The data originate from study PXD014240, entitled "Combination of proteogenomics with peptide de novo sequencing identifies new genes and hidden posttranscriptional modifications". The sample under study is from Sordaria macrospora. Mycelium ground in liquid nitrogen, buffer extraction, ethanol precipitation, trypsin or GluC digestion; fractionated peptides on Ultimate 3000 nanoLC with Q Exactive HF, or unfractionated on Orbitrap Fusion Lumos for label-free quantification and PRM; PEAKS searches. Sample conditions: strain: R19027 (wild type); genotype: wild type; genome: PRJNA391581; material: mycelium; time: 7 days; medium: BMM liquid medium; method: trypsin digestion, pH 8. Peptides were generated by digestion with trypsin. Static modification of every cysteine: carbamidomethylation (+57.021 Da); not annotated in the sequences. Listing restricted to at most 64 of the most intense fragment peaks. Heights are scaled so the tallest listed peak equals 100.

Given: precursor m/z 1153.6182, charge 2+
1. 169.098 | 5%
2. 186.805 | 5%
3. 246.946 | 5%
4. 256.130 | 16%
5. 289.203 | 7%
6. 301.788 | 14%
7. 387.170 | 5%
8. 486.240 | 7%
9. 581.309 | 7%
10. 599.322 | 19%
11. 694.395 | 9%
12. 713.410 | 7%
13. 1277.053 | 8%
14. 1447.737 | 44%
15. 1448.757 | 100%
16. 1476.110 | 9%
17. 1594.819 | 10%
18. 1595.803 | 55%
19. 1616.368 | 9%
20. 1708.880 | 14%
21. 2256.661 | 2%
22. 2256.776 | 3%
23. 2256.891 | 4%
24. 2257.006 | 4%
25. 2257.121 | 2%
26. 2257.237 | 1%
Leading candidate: SPAMVLLFPWAIQYAGDSLVK (confidence 90%)
Mods: none
Matched intensity: 32%
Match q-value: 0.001
Residues the ladder does not order: S1-A3, P9-K21
Annotation:
1. 169.098 | 5% ?
2. 186.805 | 5% ?
3. 246.946 | 5% ?
4. 256.130 | 16% b3
5. 289.203 | 7% ?
6. 301.788 | 14% ?
7. 387.170 | 5% b4
8. 486.240 | 7% b5
9. 581.309 | 7% b6-H2O
10. 599.322 | 19% b6
11. 694.395 | 9% b7-H2O
12. 713.410 | 7% ?
13. 1277.053 | 8% ?
14. 1447.737 | 44% y13
15. 1448.757 | 100% ?
16. 1476.110 | 9% ?
17. 1594.819 | 10% y14
18. 1595.803 | 55% ?
19. 1616.368 | 9% ?
20. 1708.880 | 14% ?
21. 2256.661 | 2% ?
22. 2256.776 | 3% ?
23. 2256.891 | 4% ?
24. 2257.006 | 4% ?
25. 2257.121 | 2% ?
26. 2257.237 | 1% ?